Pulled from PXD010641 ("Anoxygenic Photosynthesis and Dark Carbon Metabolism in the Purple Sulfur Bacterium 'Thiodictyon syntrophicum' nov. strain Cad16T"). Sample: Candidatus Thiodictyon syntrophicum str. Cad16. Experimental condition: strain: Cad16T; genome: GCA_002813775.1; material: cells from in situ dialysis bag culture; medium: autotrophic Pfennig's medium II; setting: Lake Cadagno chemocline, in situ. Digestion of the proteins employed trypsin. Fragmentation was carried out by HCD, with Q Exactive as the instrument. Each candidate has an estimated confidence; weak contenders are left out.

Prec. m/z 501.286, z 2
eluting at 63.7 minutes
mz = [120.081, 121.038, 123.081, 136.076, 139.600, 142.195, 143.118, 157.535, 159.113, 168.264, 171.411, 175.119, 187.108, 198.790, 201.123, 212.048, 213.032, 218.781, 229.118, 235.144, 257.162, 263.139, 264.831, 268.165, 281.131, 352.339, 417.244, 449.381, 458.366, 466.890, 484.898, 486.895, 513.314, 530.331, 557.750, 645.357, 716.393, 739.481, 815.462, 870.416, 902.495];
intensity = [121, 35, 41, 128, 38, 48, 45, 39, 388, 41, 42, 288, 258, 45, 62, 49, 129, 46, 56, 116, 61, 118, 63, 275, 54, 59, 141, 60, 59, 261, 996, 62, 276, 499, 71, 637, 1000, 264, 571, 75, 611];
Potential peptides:
1) VSVADLIER (99%)
Modified residues: none
Elemental formula: C43H76N12O15
Matched intensity: 58%
Bond coverage: 7 of 8
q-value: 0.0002
Protein match: Ribosomal protein uL3 glutamine methyltransferase (prmB, A0A2K8UAJ9)
Species: Candidatus Thiodictyon
Observed mass: 1000.557 Da
Order not fixed by the main ion series: I7-E8
Ion assignments:
m/z 159.113: a2
m/z 175.119: y1
m/z 187.108: b2
m/z 201.123: int. DL-CO
m/z 229.118: int. DL
m/z 268.165: b3-H2O
m/z 417.244: y3
m/z 530.331: y4
m/z 645.357: y5
m/z 716.393: y6
m/z 815.462: y7
m/z 902.495: y8